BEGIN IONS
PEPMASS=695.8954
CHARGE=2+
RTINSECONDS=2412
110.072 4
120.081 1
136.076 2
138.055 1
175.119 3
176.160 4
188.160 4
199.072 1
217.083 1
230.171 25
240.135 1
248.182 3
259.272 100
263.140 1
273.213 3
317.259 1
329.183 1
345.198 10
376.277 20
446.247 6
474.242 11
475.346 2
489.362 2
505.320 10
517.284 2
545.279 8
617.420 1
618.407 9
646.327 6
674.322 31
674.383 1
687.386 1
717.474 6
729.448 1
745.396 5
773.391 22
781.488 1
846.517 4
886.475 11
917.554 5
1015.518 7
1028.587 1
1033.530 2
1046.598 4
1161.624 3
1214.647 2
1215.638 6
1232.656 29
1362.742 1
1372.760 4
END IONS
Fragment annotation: y1 +K[+229.1629] = 376.277, y2 +E = 505.320, y3 +I = 618.407, y4 +V = 717.474, y5 +E = 846.517, y6 +A = 917.554, y7 +E = 1046.598, b1 +[+229.1629]-D = 345.198, b2 +E = 474.242, b3 +A = 545.279, b4 +E = 674.322, b5 +V = 773.391, b6 +I = 886.475, b7 +E = 1015.518, y7-H2O = 1028.587, a2 = 446.247, a3 = 517.284, a4 = 646.327, a5 = 745.396, p-NH3^2 = 687.386, tag ion = 230.171
Proposed peptide: [+229.1629]-DEAEVIEK[+229.1629] (very strong)
Mods: a TMT 6/10/11-plex tag on the N-terminus and a TMT 6/10/11-plex tag on K8 | Monoisotopic mass: 1389.7757 Da | Mass error: +0.4 ppm | Intensity explained: 52% | Bonds covered: 7 of 7 | Protein: Probable enoyl-CoA hydratase (fadB, P94549) | Position in protein: 182-189 | Observed mass: 1389.776 Da | Stretches of unproven order: none

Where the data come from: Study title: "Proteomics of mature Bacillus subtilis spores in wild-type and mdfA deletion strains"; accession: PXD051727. The sample derives from Bacillus subtilis PY79. The proteins underwent trypsin digestion. Tandem mass spectra were obtained on Orbitrap Fusion.